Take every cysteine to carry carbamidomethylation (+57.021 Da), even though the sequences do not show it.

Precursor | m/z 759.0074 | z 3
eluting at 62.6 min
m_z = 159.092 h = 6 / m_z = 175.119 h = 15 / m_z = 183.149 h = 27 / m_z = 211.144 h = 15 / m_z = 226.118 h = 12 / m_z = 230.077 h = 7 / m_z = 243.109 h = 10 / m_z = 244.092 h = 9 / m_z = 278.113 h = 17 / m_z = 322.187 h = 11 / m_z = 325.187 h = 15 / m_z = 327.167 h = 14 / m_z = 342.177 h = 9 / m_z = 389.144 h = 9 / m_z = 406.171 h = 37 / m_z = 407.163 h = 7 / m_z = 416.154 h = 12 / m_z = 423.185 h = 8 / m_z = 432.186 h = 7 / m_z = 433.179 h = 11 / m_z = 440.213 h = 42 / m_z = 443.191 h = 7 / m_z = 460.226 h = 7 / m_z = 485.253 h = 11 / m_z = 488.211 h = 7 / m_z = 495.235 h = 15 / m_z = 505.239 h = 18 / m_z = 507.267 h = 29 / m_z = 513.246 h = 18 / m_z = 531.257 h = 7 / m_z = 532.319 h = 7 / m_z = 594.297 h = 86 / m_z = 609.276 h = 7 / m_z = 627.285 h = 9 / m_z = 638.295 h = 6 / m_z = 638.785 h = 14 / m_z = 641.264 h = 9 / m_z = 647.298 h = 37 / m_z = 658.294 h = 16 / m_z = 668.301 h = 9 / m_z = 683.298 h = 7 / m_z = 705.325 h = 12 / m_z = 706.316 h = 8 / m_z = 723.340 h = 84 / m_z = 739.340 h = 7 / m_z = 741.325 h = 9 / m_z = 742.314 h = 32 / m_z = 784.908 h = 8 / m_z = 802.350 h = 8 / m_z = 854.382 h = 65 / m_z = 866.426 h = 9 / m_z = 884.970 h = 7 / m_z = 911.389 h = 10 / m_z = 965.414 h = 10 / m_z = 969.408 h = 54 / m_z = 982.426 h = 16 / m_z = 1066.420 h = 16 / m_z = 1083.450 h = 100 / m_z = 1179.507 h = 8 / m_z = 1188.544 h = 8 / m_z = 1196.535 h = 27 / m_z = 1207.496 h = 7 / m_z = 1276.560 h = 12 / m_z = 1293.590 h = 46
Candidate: YNQVYAN(+0.98)GAPLNDMESGQFR 95%
Elemental formula: C98H143N27O34S; Monoisotopic mass: 2274.0011 Da; Precursor mass error: -0.3 ppm; Share of listed intensity explained: 71%; Cleavages seen: 15 of 19; Protein match: Uncharacterized protein (PBR_1849, D8DUU6); Position in protein: 88-107; Observed mass: 2274.000 Da
Assigned peaks: 175.12 is y1 | 183.15 is int. PL-CO | 211.14 is int. PL | 226.12 is int. GAP | 230.08 is int. ND | 243.11 is int. NQ | 244.09 is int. AN(+0.98)G | 278.11 is b2 | 322.19 is y2 | 325.19 is int. PLN | 342.18 is int. NQV | 389.14 is b3-NH3 | 406.17 is b3 | 440.21 is int. PLND | 488.21 is b4-NH3 | 505.24 is b4 | 507.27 is y4 | 594.30 is y5 | 638.30 is y11-H2O^2+ | 638.79 is y11-NH3^2+ | 647.30 is y11^2+ | 668.30 is b5 | 705.33 is y6-H2O | 706.32 is y6-NH3 | 723.34 is y6 | 739.34 is b6 | 911.39 is b8 | 969.41 is y8 | 982.43 is b9 | 1066.42 is y9-NH3 | 1083.45 is y9 | 1179.51 is y10-NH3 | 1196.54 is y10 | 1276.56 is y11-NH3 | 1293.59 is y11

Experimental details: The sample analysed here came from Segatella baroniae B14. Conditions of this sample: strain: B14; material: cells; medium: M2-B. The sample was digested using trypsin. Mass spectrometer: Q Exactive HF. Fragmentation method: HCD.